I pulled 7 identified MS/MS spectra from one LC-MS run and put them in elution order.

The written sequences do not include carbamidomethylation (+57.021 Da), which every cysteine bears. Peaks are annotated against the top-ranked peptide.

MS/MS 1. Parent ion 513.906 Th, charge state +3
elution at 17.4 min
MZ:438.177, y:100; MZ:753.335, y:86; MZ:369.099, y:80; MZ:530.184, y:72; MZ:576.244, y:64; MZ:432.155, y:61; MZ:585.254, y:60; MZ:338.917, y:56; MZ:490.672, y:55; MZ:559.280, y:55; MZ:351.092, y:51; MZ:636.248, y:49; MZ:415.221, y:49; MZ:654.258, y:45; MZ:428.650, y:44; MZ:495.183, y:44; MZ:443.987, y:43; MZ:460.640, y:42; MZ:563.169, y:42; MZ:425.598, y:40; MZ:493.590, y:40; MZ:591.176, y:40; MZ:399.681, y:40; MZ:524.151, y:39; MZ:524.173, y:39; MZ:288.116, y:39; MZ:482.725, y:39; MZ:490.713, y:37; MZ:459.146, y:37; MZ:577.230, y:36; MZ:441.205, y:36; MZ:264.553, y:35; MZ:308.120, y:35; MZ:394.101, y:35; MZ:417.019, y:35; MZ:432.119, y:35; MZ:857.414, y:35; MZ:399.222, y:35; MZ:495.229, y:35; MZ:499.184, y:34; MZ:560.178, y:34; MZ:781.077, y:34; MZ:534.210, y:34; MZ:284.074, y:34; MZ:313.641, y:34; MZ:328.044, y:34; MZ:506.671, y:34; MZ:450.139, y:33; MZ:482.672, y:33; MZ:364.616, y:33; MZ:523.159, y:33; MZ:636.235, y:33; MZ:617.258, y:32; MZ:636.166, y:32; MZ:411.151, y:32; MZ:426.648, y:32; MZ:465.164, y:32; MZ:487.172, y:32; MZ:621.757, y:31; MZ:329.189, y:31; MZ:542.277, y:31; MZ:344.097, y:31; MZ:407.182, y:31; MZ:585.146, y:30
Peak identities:
438.18	y3 +MCK
654.26	b5
753.34	b6 +V
524.15	b4-NH3
636.25	b5-H2O
Shortlist:
1) ENHCLVVLHMCK (confidence 0.85)
2) something unlisted (confidence 0.15)
Explained intensity: 12% | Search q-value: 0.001

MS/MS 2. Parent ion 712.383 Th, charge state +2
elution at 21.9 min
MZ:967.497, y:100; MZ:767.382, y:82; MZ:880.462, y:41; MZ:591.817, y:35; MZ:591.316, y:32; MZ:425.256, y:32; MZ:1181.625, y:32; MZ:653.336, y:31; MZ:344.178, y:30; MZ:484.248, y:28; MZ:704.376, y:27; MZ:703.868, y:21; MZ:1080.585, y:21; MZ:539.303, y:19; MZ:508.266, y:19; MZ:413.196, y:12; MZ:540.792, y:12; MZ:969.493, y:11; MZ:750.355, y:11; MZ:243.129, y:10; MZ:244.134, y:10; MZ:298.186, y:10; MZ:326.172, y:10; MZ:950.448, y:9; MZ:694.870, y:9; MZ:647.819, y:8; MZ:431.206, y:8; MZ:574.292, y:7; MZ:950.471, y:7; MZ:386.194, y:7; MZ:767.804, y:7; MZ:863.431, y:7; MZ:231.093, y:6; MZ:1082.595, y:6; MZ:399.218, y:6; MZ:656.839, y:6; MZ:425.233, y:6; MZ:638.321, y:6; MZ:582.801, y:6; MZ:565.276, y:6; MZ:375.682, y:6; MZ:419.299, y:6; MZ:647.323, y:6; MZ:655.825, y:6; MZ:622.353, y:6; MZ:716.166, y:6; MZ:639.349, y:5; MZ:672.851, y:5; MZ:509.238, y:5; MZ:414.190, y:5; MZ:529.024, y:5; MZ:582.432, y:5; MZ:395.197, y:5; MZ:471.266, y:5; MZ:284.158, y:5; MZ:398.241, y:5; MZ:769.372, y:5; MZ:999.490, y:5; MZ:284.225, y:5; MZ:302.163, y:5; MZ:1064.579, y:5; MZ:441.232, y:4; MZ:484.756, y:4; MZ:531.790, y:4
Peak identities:
425.26	y3 +HLR
539.30	y4 +N
653.34	y5 +N
767.38	y6 +N
880.46	y7 +L
967.50	y8 +S
484.25	y8++
1080.59	y9 +L
540.79	y9++
1181.63	y10 +T
591.32	y10++
243.13	b2 +LE
344.18	b3 +T
999.49	b9
750.36	y6-NH3
375.68	y6-NH3++
863.43	y7-NH3
950.47	y8-NH3
531.79	y9-H2O++
582.80	y10-NH3++
647.32	y11-NH3++
326.17	b3-H2O
703.87	precursor-NH3++
231.09	ET internal
431.21	ETLS internal
591.82	y10++ isotope
704.38	precursor-NH3++ isotope
Shortlist:
1) LETLSLNNNHLR (confidence 0.99)
Explained intensity: 72% | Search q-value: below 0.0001

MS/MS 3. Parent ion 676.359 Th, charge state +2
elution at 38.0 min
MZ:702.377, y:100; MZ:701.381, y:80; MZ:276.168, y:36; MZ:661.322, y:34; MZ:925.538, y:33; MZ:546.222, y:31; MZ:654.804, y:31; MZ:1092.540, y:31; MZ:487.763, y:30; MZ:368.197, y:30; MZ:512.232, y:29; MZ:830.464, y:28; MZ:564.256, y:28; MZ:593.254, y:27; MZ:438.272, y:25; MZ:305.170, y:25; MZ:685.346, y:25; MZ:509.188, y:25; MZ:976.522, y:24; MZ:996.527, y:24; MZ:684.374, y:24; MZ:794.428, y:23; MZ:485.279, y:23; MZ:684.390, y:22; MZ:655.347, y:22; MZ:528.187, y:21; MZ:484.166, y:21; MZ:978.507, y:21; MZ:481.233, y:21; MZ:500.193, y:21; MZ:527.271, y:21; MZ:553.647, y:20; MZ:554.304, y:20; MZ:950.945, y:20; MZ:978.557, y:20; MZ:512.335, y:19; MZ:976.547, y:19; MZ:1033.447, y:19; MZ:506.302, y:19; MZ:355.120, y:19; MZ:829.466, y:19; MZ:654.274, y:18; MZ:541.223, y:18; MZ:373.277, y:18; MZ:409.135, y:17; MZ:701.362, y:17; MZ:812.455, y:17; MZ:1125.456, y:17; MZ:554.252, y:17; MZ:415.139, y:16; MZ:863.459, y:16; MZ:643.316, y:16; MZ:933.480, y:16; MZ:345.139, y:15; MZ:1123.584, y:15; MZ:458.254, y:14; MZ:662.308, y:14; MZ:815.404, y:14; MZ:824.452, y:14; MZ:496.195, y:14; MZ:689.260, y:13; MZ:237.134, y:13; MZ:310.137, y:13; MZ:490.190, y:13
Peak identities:
701.38	y6
829.47	y7 +K
976.55	y8 +F
978.51	b8
1092.54	b9 +N
458.25	y4-NH3
812.46	y7-NH3
481.23	b8-NH3++
Shortlist:
1) DLFFKPETNIK (confidence 0.90)
Explained intensity: 15% | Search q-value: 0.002

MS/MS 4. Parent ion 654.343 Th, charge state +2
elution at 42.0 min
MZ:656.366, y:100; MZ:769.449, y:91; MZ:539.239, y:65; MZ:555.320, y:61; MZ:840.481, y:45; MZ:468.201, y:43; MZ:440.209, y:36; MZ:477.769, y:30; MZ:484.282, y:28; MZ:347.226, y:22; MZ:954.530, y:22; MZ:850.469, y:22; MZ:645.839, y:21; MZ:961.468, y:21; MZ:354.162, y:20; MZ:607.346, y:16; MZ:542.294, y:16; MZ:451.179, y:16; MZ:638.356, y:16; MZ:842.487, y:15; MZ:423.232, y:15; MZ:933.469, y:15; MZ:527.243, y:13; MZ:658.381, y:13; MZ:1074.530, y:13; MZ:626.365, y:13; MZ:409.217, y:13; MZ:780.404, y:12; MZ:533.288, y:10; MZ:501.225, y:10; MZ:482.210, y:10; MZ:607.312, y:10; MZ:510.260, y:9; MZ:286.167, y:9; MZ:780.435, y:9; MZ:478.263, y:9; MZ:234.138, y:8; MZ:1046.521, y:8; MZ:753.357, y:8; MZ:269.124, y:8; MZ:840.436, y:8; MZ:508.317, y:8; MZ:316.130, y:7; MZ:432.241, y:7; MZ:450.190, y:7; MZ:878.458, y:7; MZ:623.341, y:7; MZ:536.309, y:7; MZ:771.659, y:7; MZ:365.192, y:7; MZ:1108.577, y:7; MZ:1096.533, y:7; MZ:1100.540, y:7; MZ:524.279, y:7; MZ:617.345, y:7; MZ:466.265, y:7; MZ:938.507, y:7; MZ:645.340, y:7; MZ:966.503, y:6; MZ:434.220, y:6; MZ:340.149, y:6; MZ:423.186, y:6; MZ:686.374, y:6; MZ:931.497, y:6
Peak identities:
234.14	y2 +SK
347.23	y3 +L
484.28	y4 +H
555.32	y5 +A
656.37	y6 +T
769.45	y7 +L
840.48	y8 +A
954.53	y9 +N
477.77	y9++
542.29	y10++ +E
354.16	b3 +[Gln->pyro-Glu]-QLE
468.20	b4 +N
539.24	b5 +A
753.36	b7 +LT
961.47	b9 +AH
1074.53	b10 +L
466.27	y4-H2O
638.36	y6-H2O
533.29	y10-H2O++
450.19	b4-H2O
451.18	b4-NH3
440.21	a4
933.47	a9
645.34	precursor-H2O++
645.84	precursor-NH3++
409.22	AHLS internal
423.23	LTAH internal
Shortlist:
1) [Gln->pyro-Glu]-QLENALTAHLSK (confidence 0.99)
Explained intensity: 70% | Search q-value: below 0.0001

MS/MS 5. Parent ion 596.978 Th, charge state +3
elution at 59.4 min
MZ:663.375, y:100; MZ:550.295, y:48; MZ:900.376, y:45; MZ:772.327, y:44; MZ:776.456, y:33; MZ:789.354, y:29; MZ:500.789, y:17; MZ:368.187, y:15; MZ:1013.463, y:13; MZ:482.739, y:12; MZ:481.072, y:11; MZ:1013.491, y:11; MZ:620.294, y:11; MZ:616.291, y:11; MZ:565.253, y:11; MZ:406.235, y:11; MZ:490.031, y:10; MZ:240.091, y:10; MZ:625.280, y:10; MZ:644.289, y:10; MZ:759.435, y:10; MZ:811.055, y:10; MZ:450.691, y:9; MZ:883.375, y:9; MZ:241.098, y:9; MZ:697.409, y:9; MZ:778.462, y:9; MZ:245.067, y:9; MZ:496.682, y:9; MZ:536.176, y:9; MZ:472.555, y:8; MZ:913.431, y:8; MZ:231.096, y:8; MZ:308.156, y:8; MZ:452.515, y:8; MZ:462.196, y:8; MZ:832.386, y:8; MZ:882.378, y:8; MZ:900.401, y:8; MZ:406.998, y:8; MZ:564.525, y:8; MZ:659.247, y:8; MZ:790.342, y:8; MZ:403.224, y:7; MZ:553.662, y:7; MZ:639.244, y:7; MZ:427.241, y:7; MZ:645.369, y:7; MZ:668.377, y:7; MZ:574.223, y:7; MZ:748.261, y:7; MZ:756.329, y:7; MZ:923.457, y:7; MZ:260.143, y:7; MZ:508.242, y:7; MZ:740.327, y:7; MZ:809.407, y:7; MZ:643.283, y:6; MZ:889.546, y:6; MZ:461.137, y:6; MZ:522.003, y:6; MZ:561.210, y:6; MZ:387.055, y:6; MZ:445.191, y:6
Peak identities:
403.22	y3 +QQK
550.30	y4 +F
663.38	y5 +L
776.46	y6 +L
889.55	y7 +L
643.28	b6
772.33	b7 +E
900.40	b8 +Q
1013.49	b9 +L
759.44	y6-NH3
500.79	y8-NH3++
625.28	b6-H2O
882.38	b8-H2O
883.38	b8-NH3
445.19	LSDE internal
Shortlist:
1) TPLSDEEQLLLFQQK (confidence 0.99)
Explained intensity: 41% | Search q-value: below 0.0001

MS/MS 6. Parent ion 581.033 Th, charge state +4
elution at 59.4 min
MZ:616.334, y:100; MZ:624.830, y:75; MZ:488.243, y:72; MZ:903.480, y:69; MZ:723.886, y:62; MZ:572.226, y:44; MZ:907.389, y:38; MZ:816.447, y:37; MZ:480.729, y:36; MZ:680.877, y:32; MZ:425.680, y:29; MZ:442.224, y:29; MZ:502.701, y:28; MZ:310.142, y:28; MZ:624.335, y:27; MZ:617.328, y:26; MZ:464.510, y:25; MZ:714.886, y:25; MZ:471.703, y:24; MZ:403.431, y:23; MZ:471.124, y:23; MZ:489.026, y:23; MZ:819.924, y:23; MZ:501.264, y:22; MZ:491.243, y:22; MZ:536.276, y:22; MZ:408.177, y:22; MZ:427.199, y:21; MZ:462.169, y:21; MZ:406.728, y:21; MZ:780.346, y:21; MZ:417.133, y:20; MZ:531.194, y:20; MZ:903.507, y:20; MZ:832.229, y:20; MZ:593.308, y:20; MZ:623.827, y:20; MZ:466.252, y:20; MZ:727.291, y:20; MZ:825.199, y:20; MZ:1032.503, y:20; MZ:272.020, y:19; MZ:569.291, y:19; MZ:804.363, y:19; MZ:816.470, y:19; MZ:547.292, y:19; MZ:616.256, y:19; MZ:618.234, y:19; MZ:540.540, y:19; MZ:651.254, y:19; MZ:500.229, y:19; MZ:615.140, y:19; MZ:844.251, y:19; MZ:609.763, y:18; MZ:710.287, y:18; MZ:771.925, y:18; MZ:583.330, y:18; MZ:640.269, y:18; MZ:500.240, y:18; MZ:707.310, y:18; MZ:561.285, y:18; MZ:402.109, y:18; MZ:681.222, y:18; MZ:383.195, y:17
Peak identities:
488.24	y4
616.33	y5 +K
816.45	y7 +SL
903.48	y8 +S
623.83	y11++ +LTE
723.89	y13++ +SL
442.22	b4
714.89	y13-H2O++
Shortlist:
1) NVLDCCISLLTESSLKPTDR (confidence 0.90)
Explained intensity: 24% | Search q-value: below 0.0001

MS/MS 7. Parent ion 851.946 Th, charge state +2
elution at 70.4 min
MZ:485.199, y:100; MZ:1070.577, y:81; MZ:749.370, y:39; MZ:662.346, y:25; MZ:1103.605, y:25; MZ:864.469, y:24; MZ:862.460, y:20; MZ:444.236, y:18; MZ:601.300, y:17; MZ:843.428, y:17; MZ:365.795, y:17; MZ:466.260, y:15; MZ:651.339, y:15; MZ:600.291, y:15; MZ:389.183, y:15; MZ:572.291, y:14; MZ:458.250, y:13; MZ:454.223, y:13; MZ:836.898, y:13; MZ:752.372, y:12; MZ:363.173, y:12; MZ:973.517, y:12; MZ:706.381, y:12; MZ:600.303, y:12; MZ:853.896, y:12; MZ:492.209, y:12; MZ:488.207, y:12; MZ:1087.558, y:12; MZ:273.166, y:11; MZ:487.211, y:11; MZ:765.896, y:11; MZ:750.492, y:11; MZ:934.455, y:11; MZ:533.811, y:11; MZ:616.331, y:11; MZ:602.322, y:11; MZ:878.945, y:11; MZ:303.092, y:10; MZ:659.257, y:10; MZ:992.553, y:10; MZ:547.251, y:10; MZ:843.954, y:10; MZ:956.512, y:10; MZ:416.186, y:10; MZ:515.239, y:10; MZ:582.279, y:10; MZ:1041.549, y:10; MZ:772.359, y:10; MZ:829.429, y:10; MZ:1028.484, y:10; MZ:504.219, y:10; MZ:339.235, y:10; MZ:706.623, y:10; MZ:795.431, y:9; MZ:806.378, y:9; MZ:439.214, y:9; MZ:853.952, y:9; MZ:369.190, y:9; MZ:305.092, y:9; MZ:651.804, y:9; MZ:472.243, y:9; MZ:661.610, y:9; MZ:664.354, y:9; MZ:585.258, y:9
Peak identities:
662.35	y5
749.37	y6 +S
862.46	y7 +L
1103.61	y9 +QL
616.33	y10++ +Q
765.90	y13++ +ADI
472.24	b5
600.30	b6 +Q
1041.55	b10
458.25	y4-H2O
664.35	y11-NH3++
454.22	b5-H2O
582.28	b6-H2O
843.43	precursor-NH3++
Shortlist:
1) ATADIQQLLSWESLK (confidence 0.90)
Explained intensity: 23% | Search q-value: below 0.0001

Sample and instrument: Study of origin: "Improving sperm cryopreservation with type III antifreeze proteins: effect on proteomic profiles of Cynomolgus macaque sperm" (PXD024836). Sample conditions: organism: Macaca fascicularis; material: sperm. Proteins were cut into peptides with trypsin. Spectra were acquired on timsTOF Pro.